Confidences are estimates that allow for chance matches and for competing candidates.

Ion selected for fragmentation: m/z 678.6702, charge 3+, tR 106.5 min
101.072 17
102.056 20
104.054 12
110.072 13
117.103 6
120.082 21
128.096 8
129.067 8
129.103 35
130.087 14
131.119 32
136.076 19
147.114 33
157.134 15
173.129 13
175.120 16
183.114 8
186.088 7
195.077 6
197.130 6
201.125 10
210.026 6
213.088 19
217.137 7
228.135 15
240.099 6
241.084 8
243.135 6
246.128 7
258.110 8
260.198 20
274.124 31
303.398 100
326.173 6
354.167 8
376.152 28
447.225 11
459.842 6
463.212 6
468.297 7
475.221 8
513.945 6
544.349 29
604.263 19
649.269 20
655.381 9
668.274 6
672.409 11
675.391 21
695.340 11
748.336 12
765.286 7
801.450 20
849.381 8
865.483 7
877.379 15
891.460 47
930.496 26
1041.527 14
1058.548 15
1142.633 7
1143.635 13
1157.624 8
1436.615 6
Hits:
#1 LC(+57.02)PDYVEVQEEQGNLLK (99%)
Theoretical neutral mass: 2032.9776 Da
Share of listed intensity explained: 45%
Bond coverage: 11 of 16
Residues whose order the peaks leave open: L1-C2, P3-Y5, G13-L15
Fragment assignments: 101.072 -> imm. Q; 102.056 -> imm. E; 129.103 -> y(1)-H2O; 130.087 -> y(1)-NH3; 136.076 -> imm. Y; 147.114 -> y(1); 246.128 -> a(2); 260.198 -> y(2); 274.124 -> b(2); 376.152 -> internal-PDY; 475.221 -> internal-PDYV; 544.349 -> y(5); 604.263 -> internal-PDYVE; 649.269 -> b(5); 655.381 -> y(6)-NH3; 672.409 -> y(6); 748.336 -> b(6); 801.450 -> y(7); 849.381 -> a(7); 877.379 -> b(7); 930.496 -> y(8); 1041.527 -> y(9)-NH3; 1058.548 -> y(9); 1157.624 -> y(10)

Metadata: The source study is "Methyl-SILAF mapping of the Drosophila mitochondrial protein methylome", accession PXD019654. Organism(s): Drosophila melanogaster. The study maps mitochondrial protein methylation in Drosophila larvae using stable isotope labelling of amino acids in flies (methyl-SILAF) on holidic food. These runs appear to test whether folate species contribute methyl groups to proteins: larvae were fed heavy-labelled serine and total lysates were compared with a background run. Protease for the digest: trypsin. The experiment used HCD for fragmentation.